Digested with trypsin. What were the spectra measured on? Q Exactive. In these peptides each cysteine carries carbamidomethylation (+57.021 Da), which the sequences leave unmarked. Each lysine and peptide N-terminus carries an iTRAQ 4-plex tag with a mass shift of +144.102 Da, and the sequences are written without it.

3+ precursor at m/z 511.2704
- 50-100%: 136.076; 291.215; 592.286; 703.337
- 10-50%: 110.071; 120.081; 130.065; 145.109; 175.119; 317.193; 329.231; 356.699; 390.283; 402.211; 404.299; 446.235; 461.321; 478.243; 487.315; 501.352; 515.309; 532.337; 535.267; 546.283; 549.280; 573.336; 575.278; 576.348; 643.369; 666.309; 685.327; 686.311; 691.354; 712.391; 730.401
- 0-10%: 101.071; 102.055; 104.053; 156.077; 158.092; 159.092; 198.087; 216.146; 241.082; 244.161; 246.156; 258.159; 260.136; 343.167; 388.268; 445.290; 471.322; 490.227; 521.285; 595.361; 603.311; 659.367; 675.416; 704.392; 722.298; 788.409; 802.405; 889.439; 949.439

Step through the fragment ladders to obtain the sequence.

The uncharged mass of the precursor at m/z 511.2704 (3+) is 1530.789 Da.

y series, read from the C-terminus, beginning at water plus a proton (19.018):
y1 175.119: +156.101 = R
y2 246.156: +71.037 = A
y3 317.193: +71.037 = A
y4 446.235: +129.042 = E
y5 575.278: +129.043 = E
y6 703.337: +128.059 = Q
y7 802.405: +99.068 = V
y8 889.439: +87.034 = S
Step from the final y ion to the whole peptide (MH+): 642.36 = an unread stretch

b-ion series, N-terminus onward, starting at 1.007 (a proton):
b1 216.146: +215.139 = A with the terminal +144.10
b2 329.231: +113.085 = L/I
b3 515.309: +186.078 = W
b4 643.369: +128.060 = Q
b5 730.401: +87.032 = S

It matches ALWQSVQEEAAR, which is 1530.791 Da by calculation. Note that the steps do not separate L from I.

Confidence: high, 99%
Peak annotations: 703.337 y6; 712.391 b5-H2O; 575.278 y5; 329.231 b2; 175.119 y1; 686.311 y6-NH3; 515.309 b3; 446.235 y4; 643.369 b4; 317.193 y3; 487.315 a3; 145.109 intact tag; 685.327 y6-H2O; 730.401 b5; 889.439 y8; 246.156 y2; 102.055 imm E; 216.146 b1; 159.092 imm W; 802.405 y7; 343.167 y6-H2O²⁺; 101.071 imm Q; 158.092 y1-NH3